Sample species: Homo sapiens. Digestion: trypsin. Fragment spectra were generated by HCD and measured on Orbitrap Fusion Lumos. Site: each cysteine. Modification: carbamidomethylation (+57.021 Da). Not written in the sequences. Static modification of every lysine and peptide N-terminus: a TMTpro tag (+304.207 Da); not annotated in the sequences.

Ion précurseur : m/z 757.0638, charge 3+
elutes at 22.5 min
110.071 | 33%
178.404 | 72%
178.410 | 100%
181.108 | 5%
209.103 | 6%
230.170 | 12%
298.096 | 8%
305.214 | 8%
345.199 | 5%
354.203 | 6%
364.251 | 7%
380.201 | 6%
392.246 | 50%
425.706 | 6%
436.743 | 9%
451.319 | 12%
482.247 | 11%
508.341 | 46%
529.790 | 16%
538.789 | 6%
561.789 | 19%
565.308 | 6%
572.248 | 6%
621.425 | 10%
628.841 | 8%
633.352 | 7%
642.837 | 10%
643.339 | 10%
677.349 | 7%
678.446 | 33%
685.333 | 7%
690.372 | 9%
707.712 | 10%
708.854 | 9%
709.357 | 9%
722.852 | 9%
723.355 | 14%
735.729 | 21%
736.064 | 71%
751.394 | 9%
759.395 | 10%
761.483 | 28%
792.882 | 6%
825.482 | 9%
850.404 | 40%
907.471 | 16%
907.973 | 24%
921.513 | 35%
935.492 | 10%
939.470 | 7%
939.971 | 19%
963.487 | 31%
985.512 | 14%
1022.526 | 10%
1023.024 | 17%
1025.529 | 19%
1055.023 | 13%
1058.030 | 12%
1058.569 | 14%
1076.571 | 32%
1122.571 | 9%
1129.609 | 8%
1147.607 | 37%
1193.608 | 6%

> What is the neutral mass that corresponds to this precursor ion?
In daltons, 2268.170, from (m/z − 1.00728) × 3.

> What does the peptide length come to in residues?
Residue count: 16.

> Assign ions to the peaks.
451.319,y1+
508.341,y2+
621.425,y3+
678.446,y4+
825.482,y5+
985.512,y6+
1122.571,y7+
561.789,y7++
1193.608,y8+
939.470,y15++
392.246,b1+
633.352,b4+
690.372,b5+
850.404,b6+
963.487,b7+
1076.571,b8+
1147.607,b9+
642.837,b10++
722.852,b11++
761.483,y5-CH4SO+
921.513,y6-CH4SO+
529.790,y7-CH4SO++
1129.609,y8-CH4SO+
907.471,y15-CH4SO++
1058.569,b8-H2O+
364.251,a1+
935.492,a7+
735.729,p-CH4SO+++
751.394,p-NH3+++
181.108,int. AH-CO
209.103,int. AH
298.096,int. HC
572.248,int. PGSGCI
110.071,immonium H
305.214,whole tag
643.339,b10++ 13C
723.355,b11++ 13C
907.973,y15-CH4SO++ 13C

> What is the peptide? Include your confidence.
SPGSGCILAHCM(ox)GLGK 0.99

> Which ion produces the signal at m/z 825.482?
The ion observed at m/z 825.482 is y5+. It represents the last 5 residues (MGLGK), charge 1+.

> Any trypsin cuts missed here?
Zero missed sites.